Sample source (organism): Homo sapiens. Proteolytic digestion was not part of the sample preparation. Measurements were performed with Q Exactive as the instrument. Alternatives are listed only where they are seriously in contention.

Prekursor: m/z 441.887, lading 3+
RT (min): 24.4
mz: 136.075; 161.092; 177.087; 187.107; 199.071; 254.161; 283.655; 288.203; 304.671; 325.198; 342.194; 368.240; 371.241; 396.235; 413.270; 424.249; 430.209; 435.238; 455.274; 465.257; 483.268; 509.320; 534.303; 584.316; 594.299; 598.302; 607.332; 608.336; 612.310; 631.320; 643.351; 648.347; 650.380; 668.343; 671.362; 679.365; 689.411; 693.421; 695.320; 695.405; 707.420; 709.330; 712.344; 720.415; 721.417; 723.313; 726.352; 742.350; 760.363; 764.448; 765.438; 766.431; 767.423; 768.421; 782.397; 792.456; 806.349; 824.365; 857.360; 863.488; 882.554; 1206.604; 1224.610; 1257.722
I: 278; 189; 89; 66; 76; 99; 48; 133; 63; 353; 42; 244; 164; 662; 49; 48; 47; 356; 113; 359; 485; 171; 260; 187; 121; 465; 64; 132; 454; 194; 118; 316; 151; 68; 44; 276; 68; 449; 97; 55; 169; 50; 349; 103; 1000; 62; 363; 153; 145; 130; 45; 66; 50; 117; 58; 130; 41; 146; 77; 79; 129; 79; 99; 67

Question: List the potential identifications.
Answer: RPAASENYM[Oxidation]RL, probability 99%

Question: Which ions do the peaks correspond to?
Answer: 288.203 = y2 | 435.238 = y3 | 598.302 = y4 | 712.344 = y5 | 254.161 = b2 | 325.198 = b3 | 396.235 = b4 | 483.268 = b5 | 612.310 = b6 | 726.352 = b7 | 371.241 = y3-CH4SO | 534.303 = y4-CH4SO | 648.347 = y5-CH4SO | 695.320 = y5-NH3 | 824.365 = y6-NH3 | 465.257 = b5-H2O | 594.299 = b6-H2O | 709.330 = b7-NH3 | 368.240 = a4 | 455.274 = a5 | 584.316 = a6 | 136.075 = Y immonium

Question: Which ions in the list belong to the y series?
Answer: y2, y3, y4 and y5.

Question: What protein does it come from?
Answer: General transcription factor IIF subunit 2 (GTF2F2, P13984), residues 117 to 127.

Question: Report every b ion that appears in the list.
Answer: b2, b3, b4, b5, b6 and b7.

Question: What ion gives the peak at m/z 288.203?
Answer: The peak at m/z 288.203 belongs to y2, i.e. the last 2 residues (RL), charge 1+.